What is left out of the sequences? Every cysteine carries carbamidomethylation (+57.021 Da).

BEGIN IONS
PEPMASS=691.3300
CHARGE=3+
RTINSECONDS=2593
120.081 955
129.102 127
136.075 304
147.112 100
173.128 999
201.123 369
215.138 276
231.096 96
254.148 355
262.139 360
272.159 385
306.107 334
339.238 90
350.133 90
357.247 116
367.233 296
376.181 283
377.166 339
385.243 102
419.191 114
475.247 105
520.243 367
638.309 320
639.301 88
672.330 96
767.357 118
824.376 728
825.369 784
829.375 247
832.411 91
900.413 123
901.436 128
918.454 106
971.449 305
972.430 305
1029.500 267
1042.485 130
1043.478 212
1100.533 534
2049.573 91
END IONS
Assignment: SIEIHTYGQAFGEYVNDK at M+1 (prob. 0.90)
Formula: C93H135N23O31
Theoretical neutral mass: 2069.9694 Da
Share of listed intensity explained: 55%
Bonds covered: 11 of 17
From protein: 4-galactosyl-N-acetylglucosaminide 3-alpha-L-fucosyltransferase 9 (FUT9, Q9Y231)
Position in protein: 212-229
Observed mass: 2070.968 Da (M+1 peak)
Annotated peaks: y1 147.112, y2 262.139, y3 376.181, y4 475.247, y5 638.309, y6 767.357, y7 824.376, y8 971.449, y9 1042.485, b2 201.123, b8 901.436, b9 1029.500, b10 1100.533, y1-18 129.102, a2 173.128, internal GEY 350.133, immonium F 120.081, immonium Y 136.075

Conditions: Material from Homo sapiens was analysed. enzyme=trypsin. Fragmented using HCD.